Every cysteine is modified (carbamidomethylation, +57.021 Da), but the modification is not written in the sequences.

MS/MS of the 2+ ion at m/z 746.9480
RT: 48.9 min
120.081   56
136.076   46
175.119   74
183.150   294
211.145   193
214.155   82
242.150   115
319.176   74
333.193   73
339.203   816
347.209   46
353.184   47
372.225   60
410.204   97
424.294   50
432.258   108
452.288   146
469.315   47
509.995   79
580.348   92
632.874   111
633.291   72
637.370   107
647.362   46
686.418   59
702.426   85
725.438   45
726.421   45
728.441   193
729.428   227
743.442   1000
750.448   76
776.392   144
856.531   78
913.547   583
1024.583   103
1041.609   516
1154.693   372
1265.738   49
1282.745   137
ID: PIQIQGIPTILSGR (prob. 99%)
Modified residues: none
Molecular formula: C67H117N19O19
Calculated monoisotopic mass: 1491.8773 Da
Mass error: +2.8 ppm
Cleavages seen: 9 of 13
Protein match: Probable ATP-dependent RNA helicase DDX41 (DDX41, Q9UJV9)
Protein positions: 206-219
Observed mass: 1491.881 Da
Fragment matches:
175.119  y_1 +R
319.176  y_3 +SG
432.258  y_4 +L
743.442  y_7 +PTI
372.225  y_7(2+)
856.531  y_8 +I
913.547  y_9 +G
1041.609  y_10 +Q
1154.693  y_11 +I
1282.745  y_12 +Q
211.145  b_2 +PI
339.203  b_3 +Q
452.288  b_4 +I
580.348  b_5 +Q
637.370  b_6 +G
750.448  b_7 +I
725.438  y_7-H2O
726.421  y_7-NH3
1024.583  y_10-NH3
632.874  y_12-H2O(2+)
183.150  a_2
424.294  a_4
214.155  internal IQ-CO
242.150  internal IQ

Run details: Biological source: Homo sapiens. Which fragmentation method? HCD.